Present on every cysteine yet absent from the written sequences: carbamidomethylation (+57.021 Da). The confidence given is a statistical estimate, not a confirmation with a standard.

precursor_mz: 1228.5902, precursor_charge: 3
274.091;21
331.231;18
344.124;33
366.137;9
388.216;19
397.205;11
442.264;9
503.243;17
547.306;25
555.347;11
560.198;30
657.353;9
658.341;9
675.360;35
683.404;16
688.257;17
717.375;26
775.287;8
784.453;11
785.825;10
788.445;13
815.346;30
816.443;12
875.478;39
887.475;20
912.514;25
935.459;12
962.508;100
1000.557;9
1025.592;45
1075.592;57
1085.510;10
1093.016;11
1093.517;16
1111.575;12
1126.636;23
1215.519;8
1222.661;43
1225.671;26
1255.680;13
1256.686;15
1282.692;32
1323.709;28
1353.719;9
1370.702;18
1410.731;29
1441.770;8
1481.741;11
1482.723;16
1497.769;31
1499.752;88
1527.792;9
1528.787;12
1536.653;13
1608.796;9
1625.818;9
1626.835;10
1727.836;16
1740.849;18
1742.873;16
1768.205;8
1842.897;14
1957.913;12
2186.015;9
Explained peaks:
| m/z | ion |
|---|---|
| 331.231 | y3 |
| 344.124 | internal PMD |
| 442.264 | b4 |
| 547.306 | y5 |
| 555.347 | b5 |
| 560.198 | internal PMDTD |
| 657.353 | y6-H2O |
| 658.341 | y6-NH3 |
| 675.360 | y6 |
| 683.404 | b6 |
| 688.257 | internal PMDTDQ |
| 784.453 | b7 |
| 788.445 | y7 |
| 875.478 | y8 |
| 912.514 | b8 |
| 962.508 | y9 |
| 1025.592 | b9 |
| 1075.592 | y10 |
| 1093.016 | y20(2+) |
| 1093.517 | y20(2+)+i |
| 1126.636 | b10 |
| 1222.661 | y11 |
| 1255.680 | b11 |
| 1256.686 | b11+i |
| 1323.709 | y12 |
| 1370.702 | b12 |
| 1410.731 | y13 |
| 1481.741 | b13-H2O |
| 1482.723 | b13-NH3 |
| 1497.769 | y14 |
| 1499.752 | b13 |
| 1608.796 | y15-NH3 |
| 1625.818 | y15 |
| 1626.835 | y15+i |
| 1727.836 | b15 |
| 1740.849 | y16 |
Rank 1: KIAELQTQLTEDEPMDTDQSSTFLSSIQSEIAK - strong
Modifications: none; Molecular formula: C156H255N39O61S; Calculated mass: 3682.7771 Da; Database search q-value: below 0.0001; Source protein: Ubiquitin carboxyl-terminal hydrolase (UCHL5, A0A671VQX5); Residues: 234-266; Residues the ladder does not order: K1-E4, P14-M15, D16-T17, S29-E30, I31-K33

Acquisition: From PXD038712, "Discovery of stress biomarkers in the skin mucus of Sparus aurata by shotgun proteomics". Material from Sparus aurata was analysed. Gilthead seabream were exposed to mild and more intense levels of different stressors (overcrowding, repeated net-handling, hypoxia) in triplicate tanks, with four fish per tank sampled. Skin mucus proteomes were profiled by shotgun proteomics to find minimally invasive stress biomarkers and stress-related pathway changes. Sample details: material: skin mucus; treatment: hypoxia. Protease used: trypsin. Recorded on Q Exactive.